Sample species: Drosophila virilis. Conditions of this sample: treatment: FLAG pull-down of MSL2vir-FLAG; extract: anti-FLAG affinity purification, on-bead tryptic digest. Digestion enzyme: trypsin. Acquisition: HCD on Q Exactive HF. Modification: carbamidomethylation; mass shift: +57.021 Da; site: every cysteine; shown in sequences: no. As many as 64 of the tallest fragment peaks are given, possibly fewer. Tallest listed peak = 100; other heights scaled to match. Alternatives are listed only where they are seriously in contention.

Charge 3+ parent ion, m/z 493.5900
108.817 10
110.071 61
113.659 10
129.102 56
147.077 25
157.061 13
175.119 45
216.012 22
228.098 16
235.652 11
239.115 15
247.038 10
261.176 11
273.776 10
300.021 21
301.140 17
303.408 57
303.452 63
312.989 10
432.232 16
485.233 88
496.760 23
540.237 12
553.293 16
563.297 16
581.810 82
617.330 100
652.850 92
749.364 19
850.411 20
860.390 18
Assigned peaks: y1 +R at 175.119; y7^2+ at 432.232; y8^2+ +E at 496.760; y9^2+ +L at 553.293; y10^2+ +G at 581.810; y11^2+ +A at 617.330; y12^2+ +A at 652.850; b2-H2O at 157.061; b3-H2O at 228.098; a2 at 147.077
Top candidate: SSAAGLESEKSTRR (99%)
PTMs: none
Formula: C58H103N21O24
Monoisotopic mass: 1477.7485 Da
Precursor mass error: -0.2 ppm
Source protein: Uncharacterized protein (Dvir\GJ10510, B4M5U9)
Position in protein: 268-281
Protein's organism: Drosophila virilis
Measured neutral mass: 1477.748 Da
Residues the ladder does not order: S8-R13